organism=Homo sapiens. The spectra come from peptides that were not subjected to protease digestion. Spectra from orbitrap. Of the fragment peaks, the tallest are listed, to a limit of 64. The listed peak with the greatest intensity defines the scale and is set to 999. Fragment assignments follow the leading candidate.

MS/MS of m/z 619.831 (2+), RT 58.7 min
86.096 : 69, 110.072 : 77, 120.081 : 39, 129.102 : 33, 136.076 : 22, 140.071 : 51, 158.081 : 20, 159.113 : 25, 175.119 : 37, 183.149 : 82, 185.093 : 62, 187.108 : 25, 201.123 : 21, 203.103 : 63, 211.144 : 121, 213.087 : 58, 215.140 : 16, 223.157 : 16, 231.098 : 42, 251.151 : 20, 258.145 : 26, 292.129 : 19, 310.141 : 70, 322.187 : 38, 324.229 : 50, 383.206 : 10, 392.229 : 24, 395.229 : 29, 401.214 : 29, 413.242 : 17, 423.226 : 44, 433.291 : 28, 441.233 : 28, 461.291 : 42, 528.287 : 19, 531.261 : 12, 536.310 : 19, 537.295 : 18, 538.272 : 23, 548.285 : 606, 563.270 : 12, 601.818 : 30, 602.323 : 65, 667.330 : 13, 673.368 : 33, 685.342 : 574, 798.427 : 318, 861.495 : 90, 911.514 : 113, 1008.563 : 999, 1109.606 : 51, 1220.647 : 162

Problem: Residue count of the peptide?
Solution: Length: 10 residues.

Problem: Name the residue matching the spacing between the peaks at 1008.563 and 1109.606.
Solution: The gap amounts to 101.043; the matching residue is threonine (T) at residue mass 101.048.

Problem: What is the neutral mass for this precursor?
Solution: Result 1237.647 Da; calc: (m/z − 1.00728) × 2.

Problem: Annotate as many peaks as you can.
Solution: 322.187 y2 +RF, 548.285 y4 +PE, 685.342 y5 +H, 798.427 y6 +L, 911.514 y7 +L, 1008.563 y8 +P, 1109.606 y9 +T, 231.098 b2 +ET, 441.233 b4 +PL, 537.295 b9++, 531.261 y4-NH3, 667.330 y5-H2O, 213.087 b2-H2O, 310.141 b3-H2O, 423.226 b4-H2O, 536.310 b5-H2O, 673.368 b6-H2O, 528.287 b9-H2O++, 203.103 a2, 413.242 a4, 183.149 internal PL-CO, 211.144 internal PL, 223.157 internal LH-CO, 251.151 internal LH, 324.229 internal PLL, 383.206 internal PER, 461.291 internal PLLH, 86.096 imm. L/I, 110.072 imm. H, 120.081 imm. F

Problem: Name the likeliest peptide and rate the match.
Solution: ETPLLHPERF
Confidence in the match: 99%
Other candidates: none in contention

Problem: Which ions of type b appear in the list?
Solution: b2, b4 and b9.

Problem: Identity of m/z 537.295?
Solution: mz=537.295; ion=b9++; description=the first 9 residues (ETPLLHPER), charge 2+

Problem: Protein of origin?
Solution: 26S proteasome regulatory subunit 7 (PSMC2, P35998), residues 192 to 201.